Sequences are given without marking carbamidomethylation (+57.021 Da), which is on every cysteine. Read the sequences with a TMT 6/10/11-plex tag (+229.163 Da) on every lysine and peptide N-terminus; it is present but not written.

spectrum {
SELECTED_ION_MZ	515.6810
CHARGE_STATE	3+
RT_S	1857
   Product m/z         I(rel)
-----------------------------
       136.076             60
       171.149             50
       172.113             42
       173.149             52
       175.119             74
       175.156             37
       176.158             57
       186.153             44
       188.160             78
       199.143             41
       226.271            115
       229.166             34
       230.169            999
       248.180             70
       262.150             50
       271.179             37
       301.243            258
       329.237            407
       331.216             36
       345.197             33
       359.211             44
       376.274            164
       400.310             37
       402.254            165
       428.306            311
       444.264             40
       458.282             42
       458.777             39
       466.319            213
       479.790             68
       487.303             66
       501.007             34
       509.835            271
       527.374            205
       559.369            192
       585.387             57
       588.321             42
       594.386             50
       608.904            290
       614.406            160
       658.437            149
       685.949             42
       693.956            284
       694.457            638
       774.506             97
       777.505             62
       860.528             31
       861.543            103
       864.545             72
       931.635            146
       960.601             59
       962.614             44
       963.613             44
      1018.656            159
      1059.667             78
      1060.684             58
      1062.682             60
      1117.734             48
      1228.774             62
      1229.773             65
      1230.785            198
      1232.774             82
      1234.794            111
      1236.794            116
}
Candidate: VVVSPTKK
Estimated confidence: 99%
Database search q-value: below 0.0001 | From protein: Nucleolin (NCL, P19338) | Organism: Homo sapiens
Matched peaks: y(1) (376.27); y(4) (931.64); y(4)++ (466.32); y(5) (1018.66); y(5)++ (509.84); y(6) (1117.73); y(6)++ (559.37); y(7)++ (608.90); b(1) (329.24); b(2) (428.31); b(3) (527.37); b(4) (614.41); b(7)++ (585.39); a(1) (301.24); a(2) (400.31); cleaved tag (230.17)

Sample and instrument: Sample from Homo sapiens. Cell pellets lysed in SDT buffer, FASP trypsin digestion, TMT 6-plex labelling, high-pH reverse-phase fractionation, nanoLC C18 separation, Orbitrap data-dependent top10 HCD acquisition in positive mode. Recorded for this sample: strain: SaOS-2; material: osteosarcoma cells; tmt mix: MST4 overexpression and empty vector control, three replicates each. Cleaved with trypsin. The spectra come from Orbitrap Fusion, and fragmentation was by HCD.